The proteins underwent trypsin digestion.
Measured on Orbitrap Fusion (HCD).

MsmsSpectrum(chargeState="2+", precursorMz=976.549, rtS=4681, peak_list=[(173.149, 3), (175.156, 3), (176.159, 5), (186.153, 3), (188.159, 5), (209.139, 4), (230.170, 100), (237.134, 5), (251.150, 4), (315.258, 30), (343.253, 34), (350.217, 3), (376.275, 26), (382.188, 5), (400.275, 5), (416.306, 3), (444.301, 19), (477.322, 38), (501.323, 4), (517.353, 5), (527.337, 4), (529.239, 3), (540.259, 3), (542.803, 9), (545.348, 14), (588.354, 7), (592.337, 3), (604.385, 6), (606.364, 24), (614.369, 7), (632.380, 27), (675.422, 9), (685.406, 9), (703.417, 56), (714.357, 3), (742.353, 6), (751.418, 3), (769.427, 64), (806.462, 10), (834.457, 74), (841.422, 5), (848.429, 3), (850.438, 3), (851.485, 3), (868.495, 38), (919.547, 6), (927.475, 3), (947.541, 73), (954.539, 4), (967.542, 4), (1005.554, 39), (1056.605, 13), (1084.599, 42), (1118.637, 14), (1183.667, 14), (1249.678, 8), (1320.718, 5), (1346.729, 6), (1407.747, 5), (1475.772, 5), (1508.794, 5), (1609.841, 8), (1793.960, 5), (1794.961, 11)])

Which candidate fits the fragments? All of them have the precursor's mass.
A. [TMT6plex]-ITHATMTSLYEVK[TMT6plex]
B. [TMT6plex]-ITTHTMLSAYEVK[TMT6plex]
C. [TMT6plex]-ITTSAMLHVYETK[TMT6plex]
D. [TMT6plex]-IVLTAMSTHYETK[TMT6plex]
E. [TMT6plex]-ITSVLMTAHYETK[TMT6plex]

Option: C; peptide: [TMT6plex]-ITTSAMLHVYETK[TMT6plex].

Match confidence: confident
Marked peaks:
HV-CO internal	209.139
tag ion	230.170
HV internal	237.134
LH internal	251.150
a(1)	315.258
b(1)	343.253
LHV internal	350.217
y(1)	376.275
MLH internal	382.188
a(2)	416.306
b(2)	444.301
y(2)	477.322
a(3)	517.353
b(3)-H2O	527.337
HVYE internal	529.239
b(8)++	542.803
b(3)	545.348
y(3)-H2O	588.354
b(9)++	592.337
a(4)	604.385
y(3)	606.364
b(4)-H2O	614.369
b(4)	632.380
a(5)	675.422
b(5)-H2O	685.406
b(5)	703.417
y(4)-H2O	751.418
y(4)	769.427
a(6)	806.462
b(6)	834.457
y(5)	868.495
a(7)	919.547
b(7)	947.541
prec-H2O++	967.542
y(6)	1005.554
a(8)	1056.605
b(8)	1084.599
y(7)	1118.637
b(9)	1183.667
y(8)	1249.678
y(9)	1320.718
b(10)	1346.729
y(10)	1407.747
b(11)	1475.772
y(11)	1508.794
y(12)	1609.841